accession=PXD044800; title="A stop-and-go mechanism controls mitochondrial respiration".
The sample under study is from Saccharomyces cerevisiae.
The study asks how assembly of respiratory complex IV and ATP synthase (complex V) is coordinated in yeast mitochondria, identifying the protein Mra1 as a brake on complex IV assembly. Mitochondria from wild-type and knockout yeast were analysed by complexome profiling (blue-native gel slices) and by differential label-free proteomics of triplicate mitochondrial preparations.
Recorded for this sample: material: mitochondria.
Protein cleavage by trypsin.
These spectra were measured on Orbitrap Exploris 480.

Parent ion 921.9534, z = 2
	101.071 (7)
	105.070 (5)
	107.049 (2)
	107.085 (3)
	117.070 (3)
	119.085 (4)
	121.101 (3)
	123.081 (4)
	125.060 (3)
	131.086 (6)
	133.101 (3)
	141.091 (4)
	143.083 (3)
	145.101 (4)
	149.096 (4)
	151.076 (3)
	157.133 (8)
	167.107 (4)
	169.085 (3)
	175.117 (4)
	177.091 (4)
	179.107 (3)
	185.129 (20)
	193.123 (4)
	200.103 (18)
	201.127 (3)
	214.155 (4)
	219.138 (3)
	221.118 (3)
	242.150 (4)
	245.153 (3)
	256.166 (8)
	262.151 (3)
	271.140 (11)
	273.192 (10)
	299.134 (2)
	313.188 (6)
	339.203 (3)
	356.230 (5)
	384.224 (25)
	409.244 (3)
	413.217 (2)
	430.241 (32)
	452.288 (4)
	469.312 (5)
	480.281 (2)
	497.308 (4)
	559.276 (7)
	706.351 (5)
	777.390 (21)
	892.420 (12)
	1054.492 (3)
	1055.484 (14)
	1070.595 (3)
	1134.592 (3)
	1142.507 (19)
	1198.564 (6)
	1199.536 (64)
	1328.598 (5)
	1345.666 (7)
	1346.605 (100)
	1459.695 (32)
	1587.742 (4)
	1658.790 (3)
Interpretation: LAAQIFGSYN[+0.9840]AFEPASR (confident)
Mods: deamidation on N10
Molecular formula: C84H123N21O26
Mass error: -1.4 ppm
Matched intensity: 78%
Backbone bonds with an ion: 13 of 16
Protein: Cytochrome b-c1 complex subunit 1, mitochondrial (COR1, P07256)
Location: 280-296
Protein's organism: Saccharomyces cerevisiae
Precursor neutral mass: 1841.892 Da
Order taken from the database: L1-A2, F12-E13, P14-A15
Ions assigned:
101.07: imm. Q
143.08: int(AA)
157.13: a2
175.12: y1
185.13: b2
200.10: int(AQ)
214.16: int(QI-CO)
242.15: int(QI)
256.17: b3
262.15: y2
271.14: int(AAQ)
313.19: int(AQI)
356.23: a4
384.22: b4
413.22: y4-NH3
430.24: y4
469.31: a5
480.28: b5-NH3
497.31: b5
706.35: y6
777.39: y7
892.42: y8
1055.48: y9
1142.51: y10
1199.54: y11
1328.60: y12-H2O
1346.61: y12
1459.70: y13
1587.74: y14
1658.79: y15